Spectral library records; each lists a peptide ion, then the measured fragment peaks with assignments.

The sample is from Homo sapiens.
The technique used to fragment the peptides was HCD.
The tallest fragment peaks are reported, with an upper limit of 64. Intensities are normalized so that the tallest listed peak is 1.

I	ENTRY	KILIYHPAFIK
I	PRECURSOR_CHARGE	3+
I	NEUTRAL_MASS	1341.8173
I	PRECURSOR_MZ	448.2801
m/z  RA  label
575.3533  1.000  y5
129.1022  0.878  y1-H2O
361.0257  0.845
110.0715  0.807  immonium H
316.1639  0.410  int(PAF)
199.1806  0.390  int(IL-CO)
227.1752  0.333  int(IL)
130.0862  0.318  y1-NH3
360.0259  0.295
147.1127  0.275  y1
169.0972  0.274  int(PA)
197.1649  0.273
401.2531  0.272
875.4698  0.266  y7
120.0808  0.262  immonium F
301.1282  0.260  int(YH)
478.3011  0.252  y4
149.0230  0.241
136.0754  0.236  immonium Y
712.4144  0.232  y6
288.1809  0.228  y5++
726.3537  0.196
429.2484  0.177  int(PAFI)
359.0279  0.173
464.2602  0.171
768.4775  0.163  b6
551.3264  0.159  y9++
468.7876  0.153  b8++
988.5637  0.144  y8
842.4504  0.143
797.3857  0.141
438.2411  0.139  y7++
579.2872  0.134
225.1577  0.102  b2-NH3
167.0551  0.089
363.0235  0.089
631.4205  0.085  b5
614.3926  0.084  b5-NH3
527.2941  0.083  int(LIYH)
247.1445  0.080
233.1645  0.079
171.1123  0.077
729.3746  0.076
407.2635  0.075  y3
260.1956  0.068  y2
607.8714  0.068  y10++
451.3269  0.068  b4-NH3
414.2136  0.063  int(IYH)
338.2429  0.061  b3-NH3
694.4012  0.061
643.4182  0.060
357.2108  0.060
143.1176  0.057
356.7112  0.054  y6++
178.1331  0.054
1284.6722  0.053
814.4564  0.052
603.4327  0.051
494.7841  0.050  y8++
141.1022  0.050  int(PA-CO)
242.1870  0.047  b2
832.4015  0.046
468.3516  0.045  b4
129.0934  0.042
Assignment confidence: 99%